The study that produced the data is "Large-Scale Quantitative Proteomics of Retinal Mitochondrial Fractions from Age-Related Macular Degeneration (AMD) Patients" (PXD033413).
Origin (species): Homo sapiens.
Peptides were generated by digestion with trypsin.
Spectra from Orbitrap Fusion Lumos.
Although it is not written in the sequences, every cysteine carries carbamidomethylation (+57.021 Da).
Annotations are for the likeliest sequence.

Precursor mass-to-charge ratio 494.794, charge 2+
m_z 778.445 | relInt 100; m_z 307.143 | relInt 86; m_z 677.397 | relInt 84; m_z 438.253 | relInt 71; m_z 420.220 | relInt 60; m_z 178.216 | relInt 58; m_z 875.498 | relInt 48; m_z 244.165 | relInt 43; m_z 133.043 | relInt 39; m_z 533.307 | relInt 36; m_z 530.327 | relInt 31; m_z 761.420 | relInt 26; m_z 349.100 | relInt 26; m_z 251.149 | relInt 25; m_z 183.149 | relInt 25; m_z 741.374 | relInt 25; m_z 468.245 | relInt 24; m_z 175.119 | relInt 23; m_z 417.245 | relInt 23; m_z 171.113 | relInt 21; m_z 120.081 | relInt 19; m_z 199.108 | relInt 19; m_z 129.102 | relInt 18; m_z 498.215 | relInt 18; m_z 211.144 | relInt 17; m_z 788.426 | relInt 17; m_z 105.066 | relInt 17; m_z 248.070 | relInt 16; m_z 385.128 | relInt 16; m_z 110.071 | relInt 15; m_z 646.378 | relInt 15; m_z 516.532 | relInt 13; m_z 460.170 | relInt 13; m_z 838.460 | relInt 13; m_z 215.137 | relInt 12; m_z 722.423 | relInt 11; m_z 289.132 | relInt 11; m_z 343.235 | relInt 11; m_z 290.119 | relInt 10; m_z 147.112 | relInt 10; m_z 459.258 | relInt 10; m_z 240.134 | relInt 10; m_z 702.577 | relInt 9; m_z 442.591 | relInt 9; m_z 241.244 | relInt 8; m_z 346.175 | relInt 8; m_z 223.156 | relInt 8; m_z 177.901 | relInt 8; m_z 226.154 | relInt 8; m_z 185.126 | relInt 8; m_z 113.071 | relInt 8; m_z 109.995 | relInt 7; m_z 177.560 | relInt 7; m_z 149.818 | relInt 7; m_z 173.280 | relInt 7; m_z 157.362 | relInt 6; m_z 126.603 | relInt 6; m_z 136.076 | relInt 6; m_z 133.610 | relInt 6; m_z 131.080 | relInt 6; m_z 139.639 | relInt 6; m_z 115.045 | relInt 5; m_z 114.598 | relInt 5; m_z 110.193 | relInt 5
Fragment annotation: 120.081 [imm. F] | 175.119 [y_1] | 183.149 [a_2] | 211.144 [b_2] | 346.175 [int. PTF] | 417.245 [y_3] | 438.253 [y_7++] | 459.258 [b_4] | 530.327 [y_4] | 677.397 [y_5] | 761.420 [y_6-NH3] | 778.445 [y_6] | 875.498 [y_7]
ID: LPTFILER (secure)
Elemental formula: C47H77N11O12
Monoisotopic mass: 987.5753 Da
Organism: Homo sapiens
Measured neutral mass: 987.573 Da